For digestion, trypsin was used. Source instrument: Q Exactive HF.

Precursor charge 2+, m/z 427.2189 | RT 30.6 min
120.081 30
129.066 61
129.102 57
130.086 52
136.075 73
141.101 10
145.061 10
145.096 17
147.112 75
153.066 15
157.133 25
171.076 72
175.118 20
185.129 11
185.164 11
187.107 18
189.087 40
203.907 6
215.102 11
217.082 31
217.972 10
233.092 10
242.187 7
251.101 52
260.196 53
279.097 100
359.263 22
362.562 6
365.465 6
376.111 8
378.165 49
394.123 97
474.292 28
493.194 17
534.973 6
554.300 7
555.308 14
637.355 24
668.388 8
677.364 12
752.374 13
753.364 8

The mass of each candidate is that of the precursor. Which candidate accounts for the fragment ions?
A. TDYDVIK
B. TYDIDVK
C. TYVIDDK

A.

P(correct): 0.99
Fragment assignments: int(DYD) at 394.123, y1 at 147.112, imm Y at 136.075, y1-H2O at 129.102, y2 at 260.196, y1-NH3 at 130.086, int(YDV) at 378.165, a2 at 189.087, b2 at 217.082, y4 at 474.292, y5 at 637.355, y3 at 359.263, int(DYDV) at 493.194, y6 at 752.374, y2-H2O at 242.187